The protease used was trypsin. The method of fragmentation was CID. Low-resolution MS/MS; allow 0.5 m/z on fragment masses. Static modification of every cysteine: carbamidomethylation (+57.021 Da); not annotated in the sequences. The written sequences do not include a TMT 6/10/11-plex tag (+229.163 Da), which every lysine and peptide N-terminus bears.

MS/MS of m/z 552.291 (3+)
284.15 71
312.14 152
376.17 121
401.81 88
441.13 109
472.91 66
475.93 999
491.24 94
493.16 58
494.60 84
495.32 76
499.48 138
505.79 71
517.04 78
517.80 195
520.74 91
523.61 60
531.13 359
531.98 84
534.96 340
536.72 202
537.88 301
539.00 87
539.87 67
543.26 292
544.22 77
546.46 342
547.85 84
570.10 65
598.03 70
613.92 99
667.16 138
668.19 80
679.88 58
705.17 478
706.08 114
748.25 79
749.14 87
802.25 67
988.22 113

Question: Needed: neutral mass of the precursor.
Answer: The neutral mass is 1653.851 Da, from (m/z − 1.00728) × 3.

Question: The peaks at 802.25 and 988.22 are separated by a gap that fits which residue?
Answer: The gap comes to 185.97. The residue that fits is tryptophan (W), residue mass 186.08.

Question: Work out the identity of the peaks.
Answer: 312.14 y2; 441.13 y3; 667.16 y5; 475.93 y7^2+; 491.24 b2; 705.17 b4; 802.25 b5; 401.81 b5^2+; 988.22 b6; 494.60 b6^2+; 546.46 p-H2O^3+; 706.08 b4 13C

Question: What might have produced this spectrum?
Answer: TCVDPWLLEHR
Chance of being right: 0.99
Not ruled out: none

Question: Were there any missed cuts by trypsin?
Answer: No site was missed.

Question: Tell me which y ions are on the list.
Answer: y2, y3, y5 and y7.